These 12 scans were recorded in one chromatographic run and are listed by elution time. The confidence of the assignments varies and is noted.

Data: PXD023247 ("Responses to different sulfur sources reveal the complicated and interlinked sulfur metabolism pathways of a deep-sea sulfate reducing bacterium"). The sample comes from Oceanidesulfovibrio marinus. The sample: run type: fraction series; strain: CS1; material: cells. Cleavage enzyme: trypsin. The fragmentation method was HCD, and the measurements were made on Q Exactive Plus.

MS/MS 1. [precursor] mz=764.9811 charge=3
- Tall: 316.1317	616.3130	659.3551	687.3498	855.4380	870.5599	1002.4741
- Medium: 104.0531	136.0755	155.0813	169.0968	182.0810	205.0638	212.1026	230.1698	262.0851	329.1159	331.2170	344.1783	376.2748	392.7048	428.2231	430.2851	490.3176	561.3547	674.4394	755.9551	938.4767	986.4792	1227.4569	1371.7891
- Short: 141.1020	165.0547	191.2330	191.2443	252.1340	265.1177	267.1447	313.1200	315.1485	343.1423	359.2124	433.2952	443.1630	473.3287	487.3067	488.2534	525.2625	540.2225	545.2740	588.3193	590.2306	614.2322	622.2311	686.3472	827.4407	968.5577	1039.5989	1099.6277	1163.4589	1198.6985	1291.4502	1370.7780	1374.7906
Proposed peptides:
1) [TMT6plex]-EEGAAPAM[Oxidation]PGGM[Dioxidation]GGMGGMGGMY - doubtful
2) [TMT6plex]-EEGAAPAM[Oxidation]PGGMGGMGGM[Dioxidation]GGMY - doubtful
3) [TMT6plex]-EEGAAPAM[Oxidation]PGGMGGM[Dioxidation]GGMGGMY - doubtful
The fragments leave the site open.
Precursor neutral mass: 2291.921 Da
Ion assignments (best match):
  104.0531 immonium M
  136.0755 immonium Y
  182.0810 y1
  212.1026 int PGG
  230.1698 tag ion
  313.1200 y2
  316.1317 int PAM[Oxidation]
  331.2170 a1
  359.2124 b1
  488.2534 b2
  545.2740 b3
  588.3193 a4
  616.3130 b4
  659.3551 a5
  687.3498 b5
  827.4407 a7
  855.4380 b7
  938.4767 b8-CH4SO
  1002.4741 b8
  1291.4502 y14

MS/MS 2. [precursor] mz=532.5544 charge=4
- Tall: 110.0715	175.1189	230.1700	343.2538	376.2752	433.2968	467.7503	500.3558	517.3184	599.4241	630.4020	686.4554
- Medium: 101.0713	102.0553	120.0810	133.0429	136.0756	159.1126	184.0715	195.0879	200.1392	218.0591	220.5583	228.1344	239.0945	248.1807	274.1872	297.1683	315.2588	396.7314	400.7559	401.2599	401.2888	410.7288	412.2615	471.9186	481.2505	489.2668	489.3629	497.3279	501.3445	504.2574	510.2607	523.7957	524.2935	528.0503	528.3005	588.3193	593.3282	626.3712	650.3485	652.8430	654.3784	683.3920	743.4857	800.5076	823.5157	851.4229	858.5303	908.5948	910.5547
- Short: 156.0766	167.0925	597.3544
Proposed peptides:
1) [TMT6plex]-IPGEGHNLQEHSVVLIR - confident
Error: +4.0 ppm
Source protein: Small ribosomal subunit protein uS12 (rpsL, A0A6P1ZIK1)
Location: 67-83
Precursor neutral mass: 2126.188 Da
Specificity: one end was not made by the enzyme
Order not shown by the fragments: P2-G3
Ion assignments:
  101.0713 immonium Q
  102.0553 immonium E
  110.0715 immonium H
  167.0925 int GH-CO
  175.1189 y1
  195.0879 int GH
  200.1392 int NL-CO
  228.1344 int NL
  230.1700 tag ion
  315.2588 a1
  343.2538 b1
  401.2888 y3
  410.7288 b6^2
  412.2615 y7^2
  467.7503 b7^2
  481.2505 b11^3
  497.3279 b3
  500.3558 y4
  510.2607 b12^3
  524.2935 b8^2
  528.0503 prec-H2O^4
  528.3005 prec-NH3^4
  588.3193 b9^2
  597.3544 y10^2
  599.4241 y5
  626.3712 b4
  652.8430 b10^2
  654.3784 y11^2
  683.3920 b5
  686.4554 y6
  823.5157 y7

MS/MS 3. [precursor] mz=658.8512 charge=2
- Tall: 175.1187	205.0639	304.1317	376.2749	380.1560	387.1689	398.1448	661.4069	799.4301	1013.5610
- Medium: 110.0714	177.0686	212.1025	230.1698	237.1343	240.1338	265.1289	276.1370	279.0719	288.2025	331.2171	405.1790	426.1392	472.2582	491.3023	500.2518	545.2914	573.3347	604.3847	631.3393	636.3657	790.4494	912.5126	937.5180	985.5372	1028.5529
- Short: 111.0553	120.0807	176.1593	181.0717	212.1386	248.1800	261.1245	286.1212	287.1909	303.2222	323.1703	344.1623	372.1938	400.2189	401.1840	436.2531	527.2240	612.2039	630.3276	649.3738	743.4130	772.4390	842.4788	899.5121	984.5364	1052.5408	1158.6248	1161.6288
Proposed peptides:
1) M[Oxidation]GVTIPEAVLDR - confident
Error: +5.5 ppm
Precursor neutral mass: 1315.688 Da
Order not shown by the fragments: M1-G2, P6-E7, A8-D11
Ion assignments:
  175.1187 y1
  177.0686 a2
  205.0639 b2
  240.1338 b3-CH4SO
  276.1370 a3
  286.1212 b3-H2O
  304.1317 b3
  387.1689 b4-H2O
  400.2189 y7^2
  405.1790 b4
  500.2518 b5-H2O
  573.3347 y5
  799.4301 y7
  912.5126 y8
  1013.5610 y9

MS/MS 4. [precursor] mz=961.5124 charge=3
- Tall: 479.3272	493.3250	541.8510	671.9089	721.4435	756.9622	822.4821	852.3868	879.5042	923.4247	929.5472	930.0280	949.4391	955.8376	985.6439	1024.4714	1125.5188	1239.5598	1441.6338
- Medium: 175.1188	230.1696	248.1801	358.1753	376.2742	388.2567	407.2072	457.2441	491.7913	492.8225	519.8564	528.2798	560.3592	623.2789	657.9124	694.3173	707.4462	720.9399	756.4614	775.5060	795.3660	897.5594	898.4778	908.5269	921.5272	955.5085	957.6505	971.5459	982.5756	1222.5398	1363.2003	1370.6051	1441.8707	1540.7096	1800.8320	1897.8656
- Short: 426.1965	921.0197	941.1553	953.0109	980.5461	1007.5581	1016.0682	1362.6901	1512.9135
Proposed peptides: no peptide assigned
Precursor neutral mass: 2881.515 Da

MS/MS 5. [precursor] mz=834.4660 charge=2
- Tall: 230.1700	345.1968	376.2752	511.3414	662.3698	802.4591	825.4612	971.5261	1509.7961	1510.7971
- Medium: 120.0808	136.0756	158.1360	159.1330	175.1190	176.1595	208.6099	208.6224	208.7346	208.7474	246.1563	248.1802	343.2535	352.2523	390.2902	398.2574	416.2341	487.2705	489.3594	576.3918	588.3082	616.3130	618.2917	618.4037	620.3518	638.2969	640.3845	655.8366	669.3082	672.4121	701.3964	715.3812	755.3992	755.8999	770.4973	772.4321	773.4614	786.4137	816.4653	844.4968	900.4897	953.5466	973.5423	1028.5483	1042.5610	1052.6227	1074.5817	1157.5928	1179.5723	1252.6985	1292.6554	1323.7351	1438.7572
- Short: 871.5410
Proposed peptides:
1) [TMT6plex]-DAAEVALEEIK[TMT6plex] and a sodium ion in place of a proton (+21.982 Da), position not fixed by the fragments - fairly confident
Source protein: Iron-containing alcohol dehydrogenase (DQK91_21595, A0A6P1Z9T4)
Location: 322-332
Precursor neutral mass: 1666.917 Da
Ion assignments:
  230.1700 tag ion
  345.1968 b1
  376.2752 y1
  416.2341 b2
  487.2705 b3
  489.3594 y2
  616.3130 b4
  640.3845 y3
  662.3698 y10^2
  715.3812 b5
  786.4137 b6
  825.4612 prec-H2O^2
  953.5466 y6
  1028.5483 b8
  1052.6227 y7
  1179.5723 b9
  1252.6985 y9
  1292.6554 b10
  1323.7351 y10

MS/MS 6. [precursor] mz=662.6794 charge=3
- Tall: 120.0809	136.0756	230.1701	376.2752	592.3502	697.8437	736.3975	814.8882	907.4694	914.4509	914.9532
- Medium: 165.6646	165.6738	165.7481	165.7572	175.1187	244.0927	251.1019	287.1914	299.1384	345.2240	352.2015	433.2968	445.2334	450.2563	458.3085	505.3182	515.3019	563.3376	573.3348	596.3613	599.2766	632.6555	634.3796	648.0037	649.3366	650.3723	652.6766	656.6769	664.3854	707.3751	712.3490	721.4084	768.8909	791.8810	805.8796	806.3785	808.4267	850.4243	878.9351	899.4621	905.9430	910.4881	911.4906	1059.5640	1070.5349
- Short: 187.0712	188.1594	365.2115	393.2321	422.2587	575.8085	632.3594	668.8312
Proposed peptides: unassigned
Precursor neutral mass: 1985.016 Da

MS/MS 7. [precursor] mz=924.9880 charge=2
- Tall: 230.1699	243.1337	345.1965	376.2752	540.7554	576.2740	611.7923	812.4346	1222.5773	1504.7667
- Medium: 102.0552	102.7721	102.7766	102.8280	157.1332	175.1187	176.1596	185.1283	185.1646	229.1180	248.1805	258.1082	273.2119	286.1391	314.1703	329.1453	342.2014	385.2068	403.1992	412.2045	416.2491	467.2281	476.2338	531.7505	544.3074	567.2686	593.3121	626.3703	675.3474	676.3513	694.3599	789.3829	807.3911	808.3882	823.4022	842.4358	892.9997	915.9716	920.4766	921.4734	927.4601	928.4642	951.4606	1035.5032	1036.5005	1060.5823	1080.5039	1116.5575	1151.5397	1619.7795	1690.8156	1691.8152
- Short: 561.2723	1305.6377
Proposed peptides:
1) [TMT6plex]-N[Deamidated]SEIDEVVLVGGMTR - doubtful
Precursor neutral mass: 1847.961 Da
Ion assignments:
  102.0552 immonium E
  175.1187 y1
  230.1699 tag ion
  345.1965 b1
  561.2723 b3
  789.3829 b5
  915.9716 prec-H2O^2
  1060.5823 y10
  1116.5575 b8
  1504.7667 y14

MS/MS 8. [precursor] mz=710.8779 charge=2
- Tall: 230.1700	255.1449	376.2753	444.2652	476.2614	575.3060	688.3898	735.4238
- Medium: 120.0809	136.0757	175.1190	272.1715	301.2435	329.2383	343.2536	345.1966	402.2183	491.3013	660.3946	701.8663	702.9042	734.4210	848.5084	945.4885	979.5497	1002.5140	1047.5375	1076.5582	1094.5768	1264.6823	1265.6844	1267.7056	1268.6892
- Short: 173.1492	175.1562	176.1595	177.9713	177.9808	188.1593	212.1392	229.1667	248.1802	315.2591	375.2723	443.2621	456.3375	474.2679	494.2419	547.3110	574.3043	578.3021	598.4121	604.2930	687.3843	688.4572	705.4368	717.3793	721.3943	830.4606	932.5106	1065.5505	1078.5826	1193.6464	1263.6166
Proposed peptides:
1) [TMT6plex]-DGW[Oxidation]LLDGFPR - leaning
Precursor neutral mass: 1419.741 Da
Ion assignments:
  120.0809 immonium F
  175.1190 y1
  230.1700 tag ion
  255.1449 y2-NH3
  272.1715 y2
  345.1966 b1
  402.2183 b2
  476.2614 y4
  604.2930 b3
  701.8663 prec-H2O^2
  717.3793 b4
  830.4606 b5
  945.4885 b6
  1002.5140 b7
  1076.5582 y9

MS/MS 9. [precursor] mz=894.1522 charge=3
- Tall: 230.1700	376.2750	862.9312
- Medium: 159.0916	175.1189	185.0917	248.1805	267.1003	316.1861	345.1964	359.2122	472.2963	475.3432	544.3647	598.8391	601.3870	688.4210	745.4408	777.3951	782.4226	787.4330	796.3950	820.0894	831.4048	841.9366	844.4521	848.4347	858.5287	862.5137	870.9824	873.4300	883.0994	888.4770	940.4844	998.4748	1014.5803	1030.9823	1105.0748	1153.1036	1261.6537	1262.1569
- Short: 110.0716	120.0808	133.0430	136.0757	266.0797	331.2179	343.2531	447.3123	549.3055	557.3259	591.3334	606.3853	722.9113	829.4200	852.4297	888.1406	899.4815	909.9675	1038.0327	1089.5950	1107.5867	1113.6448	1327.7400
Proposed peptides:
1) [TMT6plex]-EIELED[Dehydrated]K[TMT6plex]FENMGAQMVK[TMT6plex] - tentative
2) [TMT6plex]-EIE[Dehydrated]LEDK[TMT6plex]FENMGAQMVK[TMT6plex] - doubtful
3) [TMT6plex]-EIELE[Dehydrated]DK[TMT6plex]FENMGAQMVK[TMT6plex] - doubtful
The fragments leave the site open.
Source protein: Chaperonin GroEL (groL, A0A6P1ZMB9)
Location: 58-74
Precursor neutral mass: 2679.435 Da
Ion assignments (best match):
  120.0808 immonium F
  230.1700 tag ion
  331.2179 a1
  359.2122 b1
  376.2750 y1
  472.2963 b2
  475.3432 y2
  606.3853 y3
  722.9113 b8^2
  787.4330 b9^2
  844.4521 b10^2
  862.5137 y6
  870.9824 y11^2
  888.1406 prec-H2O^3
  888.4770 prec-NH3^3
  909.9675 b11^2
  940.4844 b6
  1038.0327 b14^2
  1105.0748 y15^2
  1107.5867 y8
  1153.1036 b16^2

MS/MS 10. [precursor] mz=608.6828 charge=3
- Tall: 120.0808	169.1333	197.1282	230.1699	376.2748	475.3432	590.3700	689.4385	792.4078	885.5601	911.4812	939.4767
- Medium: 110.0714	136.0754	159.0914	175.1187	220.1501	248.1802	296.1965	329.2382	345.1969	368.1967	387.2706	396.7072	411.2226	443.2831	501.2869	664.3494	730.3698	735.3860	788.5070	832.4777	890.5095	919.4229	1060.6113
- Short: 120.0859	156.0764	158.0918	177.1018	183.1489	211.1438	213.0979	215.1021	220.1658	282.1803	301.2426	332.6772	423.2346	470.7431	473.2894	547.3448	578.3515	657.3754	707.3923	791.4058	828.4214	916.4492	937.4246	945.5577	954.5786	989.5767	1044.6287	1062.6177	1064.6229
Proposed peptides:
1) [TMT6plex]-N[Deamidated]GVYAGFPVVDVK[TMT6plex] - confident
Error: +1.7 ppm
Source protein: Elongation factor G (fusA, A0A6P1ZH09)
Location: 552-564
Precursor neutral mass: 1823.027 Da
Order not shown by the fragments: G2-V3
Ion assignments:
  120.0808 immonium F
  136.0754 immonium Y
  169.1333 int PV-CO
  197.1282 int PV
  215.1021 int VD
  230.1699 tag ion
  296.1965 int PVV
  345.1969 b1
  376.2748 y1
  411.2226 int PVVD
  443.2831 y6^2
  473.2894 a3
  475.3432 y2
  501.2869 b3
  590.3700 y3
  664.3494 b4
  689.4385 y4
  707.3923 a5
  735.3860 b5
  788.5070 y5
  792.4078 b6
  885.5601 y6
  911.4812 a7
  939.4767 b7

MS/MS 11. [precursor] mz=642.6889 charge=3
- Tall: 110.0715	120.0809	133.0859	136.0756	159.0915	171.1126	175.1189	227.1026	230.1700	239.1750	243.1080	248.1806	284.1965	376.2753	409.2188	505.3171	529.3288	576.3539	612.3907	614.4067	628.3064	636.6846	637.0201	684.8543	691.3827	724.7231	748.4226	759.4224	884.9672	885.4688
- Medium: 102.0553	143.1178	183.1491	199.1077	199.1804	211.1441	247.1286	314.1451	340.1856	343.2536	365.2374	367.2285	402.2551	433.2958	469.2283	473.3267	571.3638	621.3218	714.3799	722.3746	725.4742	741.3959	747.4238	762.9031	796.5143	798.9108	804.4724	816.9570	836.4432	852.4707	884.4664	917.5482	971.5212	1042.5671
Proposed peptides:
1) [TMT6plex]-TAPILAPSLLSSDFSR plus a sodium ion in place of a proton (+21.982 Da), site not determined - tentative
Precursor neutral mass: 1925.045 Da
Ion assignments:
  120.0809 immonium F
  175.1189 y1
  230.1700 tag ion
  402.2551 b2
  409.2188 y3
  612.3907 b4
  636.6846 prec-H2O^3
  637.0201 prec-H2O^3 iso1
  714.3799 y13^2
  725.4742 b5
  762.9031 y14^2
  796.5143 b6

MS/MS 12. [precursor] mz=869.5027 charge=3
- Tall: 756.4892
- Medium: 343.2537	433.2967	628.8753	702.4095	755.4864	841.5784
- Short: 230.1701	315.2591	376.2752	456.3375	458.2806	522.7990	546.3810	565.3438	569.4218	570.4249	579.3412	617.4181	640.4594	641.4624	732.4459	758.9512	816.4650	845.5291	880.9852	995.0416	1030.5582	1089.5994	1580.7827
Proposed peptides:
1) [TMT6plex]-EK[TMT6plex]APC[Carbamidomethyl]IVFIDELDAIGK[TMT6plex] at M+1 - confident
Source protein: ATP-dependent zinc metalloprotease FtsH (ftsH, A0A6P1ZDY7)
Location: 265-281
Precursor neutral mass: 2605.486 Da (M+1 peak)
Order not shown by the fragments: E1-C5
Ion assignments:
  230.1701 tag ion
  376.2752 y1
  433.2967 y2
  522.7990 b5^2
  546.3810 y3
  579.3412 b6^2
  617.4181 y4
  628.8753 b7^2
  702.4095 b8^2
  732.4459 y5
  758.9512 b9^2
  816.4650 b10^2
  845.5291 y6
  880.9852 b11^2
  995.0416 b13^2
  1030.5582 b14^2
  1089.5994 y8